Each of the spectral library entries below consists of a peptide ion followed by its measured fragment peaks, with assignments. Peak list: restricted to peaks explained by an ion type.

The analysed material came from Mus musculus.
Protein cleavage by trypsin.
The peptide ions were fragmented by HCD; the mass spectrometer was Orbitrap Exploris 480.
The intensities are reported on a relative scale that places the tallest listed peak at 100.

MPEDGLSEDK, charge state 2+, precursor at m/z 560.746
1) [129.102,5] [y1-H2O+]
2) [130.087,4] [y1-NH3+]
3) [147.113,8] [y1+]
4) [199.108,7] [internal-PE-CO]
5) [201.106,8] [a2+]
6) [227.103,10] [internal-PE]
7) [229.100,5] [b2+]
8) [244.130,1] [y2-H2O+]
9) [262.140,15] [y2+]
10) [332.106,1] [internal-SED]
11) [342.129,6] [internal-PED]
12) [358.144,6] [b3+]
13) [373.174,2] [y3-H2O+]
14) [391.184,1] [y3+]
15) [399.150,2] [internal-PEDG]
16) [473.174,2] [b4+]
17) [478.214,10] [y4+]
18) [486.220,6] [y9-H2O++]
19) [495.225,100] [y9++]
20) [512.233,2] [internal-PEDGL]
21) [552.235,2] [parent-NH3++]
22) [591.297,2] [y5+]
23) [648.322,13] [y6+]
24) [763.346,26] [y7+]
25) [859.340,1] [b8+]
26) [874.386,7] [y8-H2O+]
27) [892.390,31] [y8+]
28) [971.438,3] [y9-H2O+]
29) [974.367,2] [b9+]
30) [989.443,58] [y9+]
Est. probability: 0.99

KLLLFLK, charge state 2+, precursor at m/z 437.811
1) [120.081,20] [Imm-F]
2) [129.102,100] [y1-H2O+]
3) [130.086,22] [y1-NH3+]
4) [147.113,42] [y1+]
5) [199.180,18] [internal-LL-CO]
6) [224.176,5] [b2-H2O+]
7) [225.160,9] [b2-NH3+]
8) [227.175,16] [internal-LL]
9) [233.165,5] [internal-LF-CO]
10) [242.185,8] [b2+]
11) [260.197,18] [y2+]
12) [261.160,6] [internal-LF]
13) [338.246,4] [b3-NH3+]
14) [340.259,10] [internal-LLL]
15) [374.244,19] [internal-LLF]
16) [407.265,17] [y3+]
17) [429.297,39] [parent-NH3++]
18) [451.328,7] [b4-NH3+]
19) [468.357,5] [b4+]
20) [487.327,12] [internal-LLLF]
21) [520.350,15] [y4+]
22) [598.403,8] [b5-NH3+]
23) [615.423,15] [b5+]
24) [633.434,59] [y5+]
25) [728.513,6] [b6+]
26) [746.518,64] [y6+]
Est. probability: 0.99

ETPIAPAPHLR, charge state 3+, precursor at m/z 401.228
1) [110.071,40] [Imm-H]
2) [141.103,19] [internal-AP-CO]
3) [157.134,11] [internal-IA-CO]
4) [169.098,29] [internal-AP]
5) [175.119,23] [y1+]
6) [183.150,85] [internal-PI-CO]
7) [185.129,9] [internal-IA]
8) [203.103,25] [a2+]
9) [211.145,40] [internal-PI]
10) [213.088,16] [b2-H2O+]
11) [231.099,10] [b2+]
12) [240.135,8] [internal-APA]
13) [261.661,31] [y4++]
14) [282.182,23] [internal-PIA]
15) [288.203,10] [y2+]
16) [324.531,100] [y9+++]
17) [345.706,76] [y6++]
18) [381.225,48] [y7++]
19) [425.265,11] [y3+]
20) [486.292,7] [y9++]
21) [522.316,56] [y4+]
22) [576.331,7] [y5-NH3+]
23) [593.355,20] [y5+]
24) [690.406,82] [y6+]
25) [761.444,45] [y7+]
26) [874.535,11] [y8+]
Est. probability: 0.99